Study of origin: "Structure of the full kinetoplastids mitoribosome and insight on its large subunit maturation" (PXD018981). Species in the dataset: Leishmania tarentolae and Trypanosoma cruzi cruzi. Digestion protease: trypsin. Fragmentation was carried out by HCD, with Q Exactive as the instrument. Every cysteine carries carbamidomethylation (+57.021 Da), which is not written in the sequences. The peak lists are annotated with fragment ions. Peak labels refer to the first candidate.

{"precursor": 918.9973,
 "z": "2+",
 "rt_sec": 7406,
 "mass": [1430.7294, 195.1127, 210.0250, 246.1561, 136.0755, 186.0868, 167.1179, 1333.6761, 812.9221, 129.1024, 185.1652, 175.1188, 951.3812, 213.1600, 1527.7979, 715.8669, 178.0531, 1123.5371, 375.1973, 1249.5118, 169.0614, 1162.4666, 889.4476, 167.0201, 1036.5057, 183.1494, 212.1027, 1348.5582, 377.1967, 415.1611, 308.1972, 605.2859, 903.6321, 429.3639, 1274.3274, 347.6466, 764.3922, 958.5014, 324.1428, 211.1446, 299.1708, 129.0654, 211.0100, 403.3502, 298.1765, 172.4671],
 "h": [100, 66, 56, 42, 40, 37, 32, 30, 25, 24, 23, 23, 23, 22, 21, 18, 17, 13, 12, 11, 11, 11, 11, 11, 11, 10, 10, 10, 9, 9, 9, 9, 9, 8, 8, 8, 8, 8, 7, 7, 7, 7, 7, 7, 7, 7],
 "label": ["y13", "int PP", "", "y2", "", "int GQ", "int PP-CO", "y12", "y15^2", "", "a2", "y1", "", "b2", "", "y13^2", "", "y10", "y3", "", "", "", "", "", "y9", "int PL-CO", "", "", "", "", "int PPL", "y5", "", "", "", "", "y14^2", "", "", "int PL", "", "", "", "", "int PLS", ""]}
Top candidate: LVPPPPLSFGQVTEEAR [confident, 99%]
PTMs: none
Error: +1.0 ppm
Share of listed intensity explained: 59%
Bond coverage: 10 of 16
Observed mass: 1835.980 Da